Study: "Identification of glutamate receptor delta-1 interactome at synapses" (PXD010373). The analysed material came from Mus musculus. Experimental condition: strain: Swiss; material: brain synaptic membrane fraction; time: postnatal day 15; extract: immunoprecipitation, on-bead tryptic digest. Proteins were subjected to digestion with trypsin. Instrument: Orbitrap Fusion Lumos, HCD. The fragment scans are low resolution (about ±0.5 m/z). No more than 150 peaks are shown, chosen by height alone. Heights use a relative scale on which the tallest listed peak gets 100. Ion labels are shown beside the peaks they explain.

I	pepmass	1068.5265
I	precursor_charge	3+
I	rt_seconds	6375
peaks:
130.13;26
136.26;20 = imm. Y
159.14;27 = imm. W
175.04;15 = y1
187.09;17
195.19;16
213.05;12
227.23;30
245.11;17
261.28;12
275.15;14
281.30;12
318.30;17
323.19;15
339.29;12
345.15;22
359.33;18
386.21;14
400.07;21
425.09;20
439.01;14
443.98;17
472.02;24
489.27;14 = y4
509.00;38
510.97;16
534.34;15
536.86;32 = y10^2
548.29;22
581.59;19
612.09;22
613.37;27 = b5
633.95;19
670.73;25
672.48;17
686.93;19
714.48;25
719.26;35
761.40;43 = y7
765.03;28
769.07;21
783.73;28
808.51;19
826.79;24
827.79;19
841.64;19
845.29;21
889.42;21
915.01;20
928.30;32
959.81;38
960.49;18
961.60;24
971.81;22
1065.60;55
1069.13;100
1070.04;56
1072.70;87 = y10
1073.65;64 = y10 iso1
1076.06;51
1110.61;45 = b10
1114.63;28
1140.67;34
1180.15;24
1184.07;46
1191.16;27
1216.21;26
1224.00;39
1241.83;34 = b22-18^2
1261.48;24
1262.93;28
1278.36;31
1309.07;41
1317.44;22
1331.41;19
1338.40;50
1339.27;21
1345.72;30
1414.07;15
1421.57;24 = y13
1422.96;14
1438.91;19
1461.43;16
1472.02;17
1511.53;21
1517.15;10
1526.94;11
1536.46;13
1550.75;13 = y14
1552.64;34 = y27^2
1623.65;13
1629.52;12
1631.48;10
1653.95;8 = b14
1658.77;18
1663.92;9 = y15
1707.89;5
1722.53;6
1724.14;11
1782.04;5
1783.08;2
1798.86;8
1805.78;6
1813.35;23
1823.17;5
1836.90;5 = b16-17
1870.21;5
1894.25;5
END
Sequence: VREDLPEGTIIMWLEAYDPDVGQSSQVR (0.90)
Mods: none
Elemental formula: C140H219N37O47S
Calculated mass: 3202.5605 Da
Bond coverage: 10 of 27
Order not shown by the fragments: R2-L5, P6-I10, I11-W13, A16-D18, P19-V21, G22-S24, S25-V27